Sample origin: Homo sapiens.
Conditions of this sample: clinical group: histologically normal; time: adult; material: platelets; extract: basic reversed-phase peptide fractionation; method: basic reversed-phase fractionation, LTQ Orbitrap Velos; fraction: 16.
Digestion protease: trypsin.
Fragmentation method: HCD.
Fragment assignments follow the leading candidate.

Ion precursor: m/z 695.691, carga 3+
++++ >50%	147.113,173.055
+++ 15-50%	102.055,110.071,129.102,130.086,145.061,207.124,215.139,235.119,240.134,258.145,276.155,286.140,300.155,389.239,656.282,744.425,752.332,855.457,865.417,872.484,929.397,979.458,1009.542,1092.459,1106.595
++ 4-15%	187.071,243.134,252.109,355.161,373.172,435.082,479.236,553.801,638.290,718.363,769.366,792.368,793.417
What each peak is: 147.113: y1+ +K; 276.155: y2+ +E; 389.239: y3+ +L; 744.425: y7+; 872.484: y8+ +Q; 1009.542: y9+ +H; 1106.595: y10+ +P; 553.801: y10++; 173.055: b1+ +(+43.01)-E; 286.140: b2+ +I; 373.172: b3+ +S; 638.290: b5+ +QH; 752.332: b6+ +N; 865.417: b7+ +I; 979.458: b8+ +N; 792.368: b14++; 129.102: y1-H2O+; 130.086: y1-NH3+; 855.457: y8-NH3+; 355.161: b3-H2O+; 145.061: a1+; 258.145: a2+; 207.124: int PH-CO; 215.139: int LE-CO; 235.119: int PH; 243.134: int LE; 252.109: int HN; 479.236: int HNIN; 102.055: imm E; 110.071: imm H
Top hit: (+43.01)-EISQHNINPHQGNAILEK (99%)
Chemical formula: C88H141N29O30
Share of listed intensity explained: 85%
Backbone bonds with an ion: 14 of 17
From protein: Sodium/hydrogen exchanger 9 (SLC9A9, Q8IVB4)
Species: Homo sapiens
Order not shown by the fragments: Q4-H5, G12-A14